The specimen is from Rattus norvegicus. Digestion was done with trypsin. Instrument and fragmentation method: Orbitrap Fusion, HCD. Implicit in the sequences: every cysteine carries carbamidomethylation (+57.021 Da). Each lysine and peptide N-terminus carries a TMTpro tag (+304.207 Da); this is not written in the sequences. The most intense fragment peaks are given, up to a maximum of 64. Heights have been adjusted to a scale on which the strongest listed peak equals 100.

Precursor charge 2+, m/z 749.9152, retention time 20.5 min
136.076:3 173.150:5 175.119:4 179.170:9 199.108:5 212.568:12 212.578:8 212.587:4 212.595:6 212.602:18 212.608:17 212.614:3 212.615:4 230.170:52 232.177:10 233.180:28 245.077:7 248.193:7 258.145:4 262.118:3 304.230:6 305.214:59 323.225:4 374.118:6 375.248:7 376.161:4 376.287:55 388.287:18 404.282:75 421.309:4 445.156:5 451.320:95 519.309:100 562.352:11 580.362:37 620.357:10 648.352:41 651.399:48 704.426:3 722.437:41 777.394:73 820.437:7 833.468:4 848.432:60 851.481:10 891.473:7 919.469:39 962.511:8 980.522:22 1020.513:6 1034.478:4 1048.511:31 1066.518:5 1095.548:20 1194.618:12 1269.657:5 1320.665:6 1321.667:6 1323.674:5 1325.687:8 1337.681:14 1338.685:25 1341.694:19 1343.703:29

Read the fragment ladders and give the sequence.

Precursor m/z 749.9152, charge 2+, neutral mass 1497.816 Da.

Reading from the C-terminal end, the y series starts at water plus a proton (19.018):
y1 451.320: +432.302 = K(+304.21)
y2 580.362: +129.042 = E
y3 651.399: +71.037 = A
y4 722.437: +71.038 = A
y5 851.481: +129.044 = E
y6 980.522: +129.041 = E
y7 1095.548: +115.026 = D
Delta (MH+ - last y): 403.28 = V with the terminal +304.21

The b ions, taken from the N-terminus, build up from a proton (1.007):
b1 404.282: +403.275 = V with the terminal +304.21
b2 519.309: +115.027 = D
b3 648.352: +129.043 = E
b4 777.394: +129.042 = E
b5 848.432: +71.038 = A
b6 919.469: +71.037 = A
b7 1048.511: +129.042 = E
(MH+ - H2O) less the final b ion: 432.30 = K(+304.21)

This spectrum was matched to VDEEAAEK, which has a computed mass of 1497.817 Da.

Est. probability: 99%
Assigned peaks: 451.320 = y1, 580.362 = y2, 651.399 = y3, 722.437 = y4, 851.481 = y5, 980.522 = y6, 1095.548 = y7, 404.282 = b1, 519.309 = b2, 648.352 = b3, 777.394 = b4, 848.432 = b5, 919.469 = b6, 1048.511 = b7, 562.352 = y2-18, 704.426 = y4-18, 833.468 = y5-18, 962.511 = y6-18, 376.287 = a1, 620.357 = a3, 820.437 = a5, 891.473 = a6, 1020.513 = a7, 245.077 = DE internal, 374.118 = DEE internal, 445.156 = DEEA internal, 305.214 = intact tag